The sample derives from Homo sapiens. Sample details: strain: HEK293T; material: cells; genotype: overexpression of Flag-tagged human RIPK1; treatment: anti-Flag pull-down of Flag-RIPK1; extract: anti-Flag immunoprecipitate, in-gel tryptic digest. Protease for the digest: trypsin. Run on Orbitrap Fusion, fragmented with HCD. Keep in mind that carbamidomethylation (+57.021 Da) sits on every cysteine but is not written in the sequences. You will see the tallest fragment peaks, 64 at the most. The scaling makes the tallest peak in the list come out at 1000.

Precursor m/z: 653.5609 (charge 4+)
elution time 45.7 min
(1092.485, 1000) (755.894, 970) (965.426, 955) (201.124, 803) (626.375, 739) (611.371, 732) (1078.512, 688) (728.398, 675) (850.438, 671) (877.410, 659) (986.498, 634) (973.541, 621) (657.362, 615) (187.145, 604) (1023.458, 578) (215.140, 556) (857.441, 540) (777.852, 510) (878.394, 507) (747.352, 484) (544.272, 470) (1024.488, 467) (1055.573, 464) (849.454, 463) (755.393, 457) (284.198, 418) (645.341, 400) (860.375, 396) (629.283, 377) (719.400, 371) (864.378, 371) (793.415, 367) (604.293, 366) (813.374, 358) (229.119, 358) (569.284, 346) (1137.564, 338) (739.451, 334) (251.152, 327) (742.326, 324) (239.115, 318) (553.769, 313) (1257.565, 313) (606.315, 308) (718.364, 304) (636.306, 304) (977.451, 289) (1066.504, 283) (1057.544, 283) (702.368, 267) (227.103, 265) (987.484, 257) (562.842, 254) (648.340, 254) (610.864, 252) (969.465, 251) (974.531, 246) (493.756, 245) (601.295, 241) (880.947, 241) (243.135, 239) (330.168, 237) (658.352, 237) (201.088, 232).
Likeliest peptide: THTDSSEKELEPEAAEEALENGPK (prob. 90%)
Modifications: none
Theoretical neutral mass: 2610.1933 Da
Mass error: +8.1 ppm
Matched intensity: 19%
Backbone bonds with an ion: 9 of 23
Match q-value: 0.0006
Protein match: Golgi resident protein GCP60 (ACBD3, Q9H3P7)
Protein's organism: Homo sapiens
Neutral mass: 2610.214 Da
Fragment ions:
  239.115 b2
  544.272 y5
  629.283 b11++
  657.362 y6
  728.398 y7
  742.326 b13++
  777.852 b14++
  813.374 b15++
  857.441 y8
  969.465 y9-NH3
  986.498 y9
  1257.565 b11